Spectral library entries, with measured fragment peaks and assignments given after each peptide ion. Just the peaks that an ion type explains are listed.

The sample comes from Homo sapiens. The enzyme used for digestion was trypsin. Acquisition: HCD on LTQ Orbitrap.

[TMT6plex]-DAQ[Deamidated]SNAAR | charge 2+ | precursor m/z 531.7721
112.087	19 <immonium R-NH3>
158.093	25 <y1-NH3>
175.119	100 <y1>
201.088	6 <int(AQ[Deamidated])>
229.130	14 <y2-NH3>
230.170	35 <intact tag>
273.119	5 <int(SNA)>
345.197	24 <b1>
388.240	10 <a2>
414.210	7 <y4-NH3>
416.235	16 <b2>
431.236	5 <y4>
518.269	23 <y5>
545.276	27 <b3>
604.314	7 <a4>
614.298	13 <b4-H2O>
632.309	21 <b4>
700.343	7 <y7-H2O>
718.350	58 <y7>
746.350	41 <b5>
789.396	7 <a6>
817.388	13 <b6>
Confidence in the match: high